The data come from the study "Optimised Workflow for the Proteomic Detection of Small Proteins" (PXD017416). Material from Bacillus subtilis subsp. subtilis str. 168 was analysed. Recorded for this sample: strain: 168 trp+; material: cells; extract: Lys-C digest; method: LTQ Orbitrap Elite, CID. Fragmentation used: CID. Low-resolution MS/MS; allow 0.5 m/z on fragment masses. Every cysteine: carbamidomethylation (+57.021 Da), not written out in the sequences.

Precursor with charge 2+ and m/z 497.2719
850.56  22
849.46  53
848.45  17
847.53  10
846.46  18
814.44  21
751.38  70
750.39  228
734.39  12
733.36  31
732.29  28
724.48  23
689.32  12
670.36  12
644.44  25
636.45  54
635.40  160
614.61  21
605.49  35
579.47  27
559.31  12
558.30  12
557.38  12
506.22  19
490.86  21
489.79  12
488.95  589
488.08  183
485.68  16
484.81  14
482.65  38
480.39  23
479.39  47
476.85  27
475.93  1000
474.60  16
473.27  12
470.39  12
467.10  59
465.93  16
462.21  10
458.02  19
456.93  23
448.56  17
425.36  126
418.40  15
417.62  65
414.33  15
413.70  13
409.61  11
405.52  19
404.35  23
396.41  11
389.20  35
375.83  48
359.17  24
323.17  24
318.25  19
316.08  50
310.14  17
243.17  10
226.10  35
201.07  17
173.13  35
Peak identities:
| m/z | ion |
|---|---|
| 389.20 | y3 |
| 635.40 | y5 |
| 750.39 | y6 |
| 375.83 | y6^2+ |
| 849.46 | y7 |
| 425.36 | y7^2+ |
| 359.17 | b3 |
| 732.29 | y6-H2O |
| 733.36 | y6-NH3 |
| 226.10 | b2-H2O |
| 636.45 | y5 isotope |
| 734.39 | y6-NH3 isotope |
| 751.38 | y6 isotope |
| 850.56 | y7 isotope |
Ranked matches:
- [Carbamyl]-TVDFVNKK (prob. 0.85)
- something unlisted (prob. 0.15)
Modified residues: carbamylation on the N-terminus; Formula: C44H72N12O14; Theoretical neutral mass: 992.5291 Da; Precursor mass error: +0.2 ppm; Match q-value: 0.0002; Protein's organism: Bacillus subtilis; Neutral mass: 992.529 Da